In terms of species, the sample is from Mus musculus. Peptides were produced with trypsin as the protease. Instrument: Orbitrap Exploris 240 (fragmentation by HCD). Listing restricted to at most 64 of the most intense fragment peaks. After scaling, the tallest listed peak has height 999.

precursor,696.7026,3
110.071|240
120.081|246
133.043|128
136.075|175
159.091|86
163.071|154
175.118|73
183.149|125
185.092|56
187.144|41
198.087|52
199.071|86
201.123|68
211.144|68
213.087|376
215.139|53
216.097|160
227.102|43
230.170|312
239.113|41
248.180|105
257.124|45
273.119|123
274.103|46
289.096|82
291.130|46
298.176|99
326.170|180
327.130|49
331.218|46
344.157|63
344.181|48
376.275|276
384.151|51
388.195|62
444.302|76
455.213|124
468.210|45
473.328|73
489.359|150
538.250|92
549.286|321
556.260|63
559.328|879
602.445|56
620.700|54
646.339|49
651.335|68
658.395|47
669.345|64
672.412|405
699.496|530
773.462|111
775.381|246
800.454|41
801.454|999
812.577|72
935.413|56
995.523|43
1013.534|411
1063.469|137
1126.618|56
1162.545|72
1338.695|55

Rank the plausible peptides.
(tmt)-TIDIEPDIETLLSQQSG 99%

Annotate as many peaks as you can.
- y2+, 163.071
- tag ion, 230.170
- y3-H2O+, 273.119
- y3-NH3+, 274.103
- y3+, 291.130
- int(PDI), 326.170
- b1+, 331.218
- int(SQQ), 344.157
- int(IET), 344.181
- b2+, 444.302
- int(DIEP), 455.213
- int(PDIET), 556.260
- b3+, 559.328
- int(PDIETL), 669.345
- b4+, 672.412
- a5+, 773.462
- b5+, 801.454
- b7-H2O+, 995.523
- b7+, 1013.534
- b8+, 1126.618
- b10-H2O+, 1338.695